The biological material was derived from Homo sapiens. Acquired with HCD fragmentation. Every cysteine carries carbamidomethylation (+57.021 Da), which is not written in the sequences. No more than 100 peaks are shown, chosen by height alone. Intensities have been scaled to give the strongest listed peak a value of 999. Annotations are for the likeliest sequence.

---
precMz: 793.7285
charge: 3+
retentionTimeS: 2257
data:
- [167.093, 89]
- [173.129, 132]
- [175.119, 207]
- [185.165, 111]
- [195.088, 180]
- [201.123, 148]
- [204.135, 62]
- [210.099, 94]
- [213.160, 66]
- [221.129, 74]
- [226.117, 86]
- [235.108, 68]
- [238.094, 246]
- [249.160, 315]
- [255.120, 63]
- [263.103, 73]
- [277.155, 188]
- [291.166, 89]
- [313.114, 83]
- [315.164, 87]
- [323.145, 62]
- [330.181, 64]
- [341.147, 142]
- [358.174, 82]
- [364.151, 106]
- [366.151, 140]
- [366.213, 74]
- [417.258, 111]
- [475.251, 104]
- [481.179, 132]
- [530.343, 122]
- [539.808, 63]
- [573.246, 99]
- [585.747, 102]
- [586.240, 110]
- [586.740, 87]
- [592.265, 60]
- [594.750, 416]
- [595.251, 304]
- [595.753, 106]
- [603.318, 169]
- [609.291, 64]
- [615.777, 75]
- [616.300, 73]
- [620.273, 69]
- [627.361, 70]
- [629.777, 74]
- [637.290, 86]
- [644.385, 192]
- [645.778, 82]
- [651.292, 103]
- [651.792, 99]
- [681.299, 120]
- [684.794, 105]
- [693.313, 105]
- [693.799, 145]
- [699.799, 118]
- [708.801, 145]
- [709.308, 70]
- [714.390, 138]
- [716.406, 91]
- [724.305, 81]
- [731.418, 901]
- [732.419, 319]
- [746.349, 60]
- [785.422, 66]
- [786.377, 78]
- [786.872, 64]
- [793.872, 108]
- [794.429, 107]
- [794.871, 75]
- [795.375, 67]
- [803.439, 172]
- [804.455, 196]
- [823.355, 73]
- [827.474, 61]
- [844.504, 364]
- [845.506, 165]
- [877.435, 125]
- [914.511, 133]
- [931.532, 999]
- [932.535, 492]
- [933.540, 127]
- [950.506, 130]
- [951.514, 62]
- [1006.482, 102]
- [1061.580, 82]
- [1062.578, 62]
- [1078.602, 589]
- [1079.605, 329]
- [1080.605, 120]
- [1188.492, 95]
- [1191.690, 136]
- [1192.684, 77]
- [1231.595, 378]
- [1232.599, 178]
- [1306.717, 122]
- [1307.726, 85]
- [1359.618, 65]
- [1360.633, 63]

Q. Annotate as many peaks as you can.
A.
417.258  y3 +NRK
530.343  y4 +I
644.385  y5 +N
731.418  y6 +S
366.213  y6++
844.504  y7 +I
931.532  y8 +S
1078.602  y9 +F
539.808  y9++
1191.690  y10 +L
1306.717  y11 +D
238.094  b2 +[Carbamyl]-GH
366.151  b3 +Q
481.179  b4 +D
724.305  b6 +KD
1188.492  b10
594.750  b10++
651.292  b11++ +L
627.361  y5-NH3
714.390  y6-NH3
827.474  y7-NH3
914.511  y8-NH3
1061.580  y9-NH3
877.435  y15-NH3++
585.747  b10-H2O++
586.240  b10-NH3++
210.099  a2
173.129  int(SI-CO)
201.123  int(SI)
235.108  int(FS)
263.103  int(FD)
315.164  int(ISN)
364.151  int(TFD)
586.740  b10-NH3++ isotope
595.251  b10++ isotope
595.753  b10++ 2nd isotope
651.792  b11++ isotope
732.419  y6 isotope
845.506  y7 isotope
932.535  y8 isotope
933.540  y8 2nd isotope
1062.578  y9-NH3 isotope
1079.605  y9 isotope
1080.605  y9 2nd isotope
1192.684  y10 isotope
1307.726  y11 isotope

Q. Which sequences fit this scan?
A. [Carbamyl]-GHQDKDTTFDLFSISNINRK
Chance of being right: 99%